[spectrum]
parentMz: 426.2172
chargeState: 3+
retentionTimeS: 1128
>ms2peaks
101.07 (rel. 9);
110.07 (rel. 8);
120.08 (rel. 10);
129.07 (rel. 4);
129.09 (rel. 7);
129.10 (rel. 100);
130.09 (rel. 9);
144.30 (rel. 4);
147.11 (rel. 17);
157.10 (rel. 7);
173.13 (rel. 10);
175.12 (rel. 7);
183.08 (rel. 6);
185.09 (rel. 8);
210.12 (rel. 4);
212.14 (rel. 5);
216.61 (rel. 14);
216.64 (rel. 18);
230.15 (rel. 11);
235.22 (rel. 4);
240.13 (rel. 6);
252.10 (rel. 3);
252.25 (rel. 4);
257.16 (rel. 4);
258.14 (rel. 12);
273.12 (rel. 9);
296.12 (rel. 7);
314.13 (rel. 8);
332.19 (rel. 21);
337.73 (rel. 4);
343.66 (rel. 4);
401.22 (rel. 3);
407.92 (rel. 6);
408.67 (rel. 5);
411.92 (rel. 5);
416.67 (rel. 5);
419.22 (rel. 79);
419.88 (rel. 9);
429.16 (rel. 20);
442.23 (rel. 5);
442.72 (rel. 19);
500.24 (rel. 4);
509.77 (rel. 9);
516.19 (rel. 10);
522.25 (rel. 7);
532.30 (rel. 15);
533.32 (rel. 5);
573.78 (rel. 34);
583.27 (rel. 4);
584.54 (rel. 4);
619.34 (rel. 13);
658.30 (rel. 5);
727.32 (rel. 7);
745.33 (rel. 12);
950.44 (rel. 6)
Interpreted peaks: y1 +K 147.11, y3 +GQ 332.19, y4 +S 419.22, y4²⁺ 210.12, y5 +L 532.30, y6 +S 619.34, y9 +SED 950.44, b2 +TK 230.15, b6 658.30, b7 +S 745.33, y1-H2O 129.10, y1-NH3 130.09, y2-NH3 258.14, y4-H2O 401.22, b2-H2O 212.14, b7-H2O 727.32, internal SGQ 273.12, internal PSE-H2O 296.12, internal PSE 314.13, internal PSED 429.16, internal KPSE 442.23, internal PSEDS 516.19, Imm-Q 101.07
Call: TKPSEDSLSGQK - very high
Modifications: none
Elemental formula: C52H89N15O22
Calculated monoisotopic mass: 1275.6307 Da
Precursor error: -0.7 ppm
Bond coverage: 7 of 11
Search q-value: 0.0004
Residues whose order the peaks leave open: T1-K2, S4-D6, G10-Q11

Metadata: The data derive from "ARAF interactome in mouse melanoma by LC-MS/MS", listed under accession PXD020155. Organism(s): Mus musculus. Sample details: strain: NRAS-mutated mouse melanoma cells; material: cultured melanoma cells; medium: HAM F-12 with 10% fetal bovine serum; extract: anti-ARAF immunoprecipitation, on-bead tryptic digest. Peptides were produced with trypsin as the protease. Fragmentation was carried out by HCD, with Q Exactive HF-X as the instrument.